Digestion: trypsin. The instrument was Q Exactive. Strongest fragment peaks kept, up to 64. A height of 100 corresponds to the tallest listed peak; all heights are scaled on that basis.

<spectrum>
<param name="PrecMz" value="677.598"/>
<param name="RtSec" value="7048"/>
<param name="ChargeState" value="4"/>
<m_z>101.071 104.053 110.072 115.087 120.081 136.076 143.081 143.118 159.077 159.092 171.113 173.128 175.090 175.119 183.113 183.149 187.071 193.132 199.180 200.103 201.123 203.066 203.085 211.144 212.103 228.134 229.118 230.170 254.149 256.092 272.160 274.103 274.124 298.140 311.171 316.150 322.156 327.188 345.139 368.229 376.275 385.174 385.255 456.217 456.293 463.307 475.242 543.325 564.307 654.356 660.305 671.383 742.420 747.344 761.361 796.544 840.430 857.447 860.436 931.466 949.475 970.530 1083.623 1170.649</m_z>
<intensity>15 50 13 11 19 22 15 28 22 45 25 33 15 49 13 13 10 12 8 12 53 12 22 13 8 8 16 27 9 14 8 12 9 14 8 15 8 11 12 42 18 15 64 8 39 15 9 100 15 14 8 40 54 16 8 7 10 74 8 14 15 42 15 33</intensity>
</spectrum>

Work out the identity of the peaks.
  175.119 y1 +R
  385.255 y3 +PL
  193.132 y3++
  456.293 y4 +A
  543.325 y5 +S
  671.383 y6 +Q
  742.420 y7 +A
  857.447 y8 +D
  970.530 y9 +L
  1083.623 y10 +L
  1170.649 y11 +S
  171.113 b2 +VA
  228.134 b3 +G
  949.475 b9
  368.229 y3-NH3
  654.356 y6-NH3
  327.188 y6-H2O++
  311.171 b4-H2O
  747.344 b7-H2O
  860.436 b8-H2O
  931.466 b9-H2O
  143.118 a2
  115.087 internal AA-CO
  143.081 internal AA
  159.077 internal GT
  173.128 internal SL-CO
  175.090 internal AM-CO
  183.113 internal SL-H2O
  183.149 internal PL-CO
  187.071 internal DA
  200.103 internal AQ
  201.123 internal SL
  203.066 internal SD
  203.085 internal AM
  211.144 internal PL
  229.118 internal DI
  254.149 internal SLA-H2O
  256.092 internal ASD-H2O
  272.160 internal SLA
  274.103 internal ASD
  274.124 internal AMA
  298.140 internal SDI-H2O
  316.150 internal SDI
  345.139 internal AASD
  101.071 imm(Q)
  104.053 imm(M)
  136.076 imm(Y)
  159.092 imm(W)

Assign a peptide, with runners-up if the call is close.
VAGTWYSLAMAASDISLLDAQSAPLR
Confidence: confident, 99%

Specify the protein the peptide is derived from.
Beta-lactoglobulin (LGB, P02754), residues 31 to 56 (not unique: other genes encoding it, 2).

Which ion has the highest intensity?
m/z 543.325 corresponds to y5, i.e. the last 5 residues (SAPLR), charge 1+.